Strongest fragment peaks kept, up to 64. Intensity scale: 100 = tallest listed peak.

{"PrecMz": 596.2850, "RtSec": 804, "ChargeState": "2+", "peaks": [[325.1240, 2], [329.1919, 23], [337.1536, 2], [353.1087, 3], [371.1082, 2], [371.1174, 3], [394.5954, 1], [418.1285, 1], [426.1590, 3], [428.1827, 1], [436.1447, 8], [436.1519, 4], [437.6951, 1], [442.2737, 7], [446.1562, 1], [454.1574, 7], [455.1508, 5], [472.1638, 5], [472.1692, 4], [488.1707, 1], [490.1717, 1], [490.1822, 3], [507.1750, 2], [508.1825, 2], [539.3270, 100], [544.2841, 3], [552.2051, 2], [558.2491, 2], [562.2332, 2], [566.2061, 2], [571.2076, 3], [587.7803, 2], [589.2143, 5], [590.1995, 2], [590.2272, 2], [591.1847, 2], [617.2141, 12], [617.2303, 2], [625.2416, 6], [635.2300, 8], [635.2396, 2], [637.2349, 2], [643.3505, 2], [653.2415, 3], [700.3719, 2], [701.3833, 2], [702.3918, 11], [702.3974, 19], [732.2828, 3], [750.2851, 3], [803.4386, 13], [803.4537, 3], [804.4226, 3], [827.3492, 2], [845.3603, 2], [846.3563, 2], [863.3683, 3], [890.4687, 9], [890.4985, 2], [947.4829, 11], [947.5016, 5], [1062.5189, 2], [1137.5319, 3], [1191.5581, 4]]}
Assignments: y3 = 329.1919 | b4-H2O = 371.1174 | y4 = 442.2737 | b5-H2O = 472.1692 | b5 = 490.1822 | y5 = 539.3270 | parent-NH3^2 = 587.7803 | a6 = 625.2416 | b6-H2O = 635.2300 | b6 = 653.2415 | y6 = 702.3918 | b7-H2O = 732.2828 | b7 = 750.2851 | y7 = 803.4386 | b8-H2O = 845.3603 | b8 = 863.3683 | y8 = 890.4687 | y9 = 947.5016 | y10 = 1062.5189 | parent = 1191.5581
Top candidate: EDGSTYPIPGR
Match probability: 0.99
PTMs: none
Elemental formula: C51H78N14O19
Monoisotopic mass: 1190.5568 Da
Bonds covered: 8 of 10
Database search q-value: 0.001
Observed mass: 1190.555 Da
Cleavage: one end was not made by the enzyme
Order not fixed by the main ion series: P9-R11

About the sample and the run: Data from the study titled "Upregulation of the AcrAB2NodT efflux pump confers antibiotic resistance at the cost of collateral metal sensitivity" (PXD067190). organism=Caulobacter vibrioides. Sample conditions: material: whole cells (total protein fraction). Proteins were proteolysed with trypsin. Instrument | timsTOF Pro.